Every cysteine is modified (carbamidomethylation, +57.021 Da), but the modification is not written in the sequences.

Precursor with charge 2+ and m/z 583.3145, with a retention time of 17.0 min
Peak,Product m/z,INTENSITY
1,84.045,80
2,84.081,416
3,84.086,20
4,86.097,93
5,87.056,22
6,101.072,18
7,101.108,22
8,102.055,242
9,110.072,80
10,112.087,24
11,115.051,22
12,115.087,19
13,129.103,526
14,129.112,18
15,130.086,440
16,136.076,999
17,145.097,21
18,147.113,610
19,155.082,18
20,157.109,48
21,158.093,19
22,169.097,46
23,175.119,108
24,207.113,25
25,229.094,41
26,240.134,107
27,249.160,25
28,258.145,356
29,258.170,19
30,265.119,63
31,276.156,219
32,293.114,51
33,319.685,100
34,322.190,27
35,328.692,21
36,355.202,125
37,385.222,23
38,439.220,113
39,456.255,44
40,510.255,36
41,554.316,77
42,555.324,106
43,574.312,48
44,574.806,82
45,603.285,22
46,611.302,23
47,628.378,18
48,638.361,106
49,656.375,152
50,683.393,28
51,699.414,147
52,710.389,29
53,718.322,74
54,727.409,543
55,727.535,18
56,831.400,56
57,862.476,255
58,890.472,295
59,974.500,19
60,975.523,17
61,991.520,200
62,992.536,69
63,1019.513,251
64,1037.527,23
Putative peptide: RVEAVTAYEK
Match probability: 0.99
PTMs: none; Chemical formula: C51H84N14O17; Monoisotopic mass: 1164.6139 Da; Share of listed intensity explained: 85%; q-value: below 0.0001; Source protein: Sec-independent protein translocase protein TatC (tatC, Q1CZY2); Order not shown by the fragments: R1-E3
Fragment matches:
147.11 → y1
276.16 → y2
439.22 → y3
510.26 → y4
611.30 → y5
385.22 → b3
456.26 → b4
555.32 → b5
656.38 → b6
328.69 → b6(2+)
727.41 → b7
890.47 → b8
1019.51 → b9
129.10 → y1-18
130.09 → y1-17
258.15 → y2-18
991.52 → y9-18
638.36 → b6-18
319.69 → b6-18(2+)
710.39 → b7-17
355.20 → b7-18(2+)
129.11 → a1
628.38 → a6
699.41 → a7
862.48 → a8
574.31 → p-18(2+)
574.81 → p-17(2+)
265.12 → int(YE-28)
293.11 → int(YE)
84.05 → Imm-E-18
84.08 → Imm-K-17
101.11 → Imm-K
102.06 → Imm-E
112.09 → Imm-R-17
136.08 → Imm-Y

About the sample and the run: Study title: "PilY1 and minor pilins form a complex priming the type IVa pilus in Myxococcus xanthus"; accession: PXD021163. Derived from Myxococcus xanthus DK 1622. Recorded for this sample: strain: DK1622 derivative. Protein digestion was performed with trypsin. Acquisition was done on Q Exactive.